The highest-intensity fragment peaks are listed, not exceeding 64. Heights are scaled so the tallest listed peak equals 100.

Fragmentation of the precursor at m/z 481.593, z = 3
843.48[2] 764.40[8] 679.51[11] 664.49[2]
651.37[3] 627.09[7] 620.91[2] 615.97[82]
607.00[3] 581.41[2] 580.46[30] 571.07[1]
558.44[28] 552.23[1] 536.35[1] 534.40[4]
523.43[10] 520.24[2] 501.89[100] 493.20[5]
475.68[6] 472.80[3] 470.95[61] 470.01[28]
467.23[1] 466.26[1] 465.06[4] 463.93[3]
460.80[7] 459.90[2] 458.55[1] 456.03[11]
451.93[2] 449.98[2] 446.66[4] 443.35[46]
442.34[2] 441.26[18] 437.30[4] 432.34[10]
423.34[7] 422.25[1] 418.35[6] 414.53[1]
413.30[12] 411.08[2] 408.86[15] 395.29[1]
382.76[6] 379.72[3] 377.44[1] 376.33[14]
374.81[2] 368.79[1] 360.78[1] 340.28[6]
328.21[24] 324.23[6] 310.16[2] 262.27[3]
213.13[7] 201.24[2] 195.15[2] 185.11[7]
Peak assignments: 501.89 is y(6)++, 615.97 is y(8)++, 443.35 is y(9)+++, 580.46 is y(3), 558.44 is y(7)++, 328.21 is b(3), 441.26 is b(4), 408.86 is y(5)++, 376.33 is y(1), 413.30 is a(4), 679.51 is y(4), 523.43 is y(2), 432.34 is b(7)++, 764.40 is b(6), 213.13 is b(2), 460.80 is b(8)++, 185.11 is a(2), 340.28 is y(4)++, 382.76 is b(6)++, 534.40 is b(9)++, 262.27 is y(2)++, 310.16 is b(3)-H2O, 195.15 is b(2)-H2O, 664.49 is y(9)++, 581.41 is y(3) M+1, 442.34 is b(4) M+1, 377.44 is y(1) M+1
Peptide matches: {"DPDIWHVGFK(tmt)": 0.99}
Modified residues: a TMT 6/10/11-plex tag on K10
Calculated monoisotopic mass: 1441.7557 Da
Intensity explained: 70%
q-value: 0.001
From protein: Alpha-ketoglutarate-dependent dioxygenase FTO (FTO, Q9C0B1)
Protein positions: 266-275
Order not shown by the fragments: none

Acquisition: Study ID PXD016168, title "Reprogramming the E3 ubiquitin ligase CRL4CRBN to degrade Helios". Derived from Homo sapiens. Recorded for this sample: run type: fraction series; strain: Jurkat; material: cells; health: T-cell acute lymphoblastic leukemia cell line; time: 4 hours; tmt channels: vehicle (DMSO) x3, ALV1 1 µM, ALV2 1 µM; fraction: 12. Peptides were generated by digestion with trypsin. Fragmentation was carried out by CID, with Orbitrap Fusion Lumos as the instrument. Expect fragment mass errors of up to 0.5 m/z.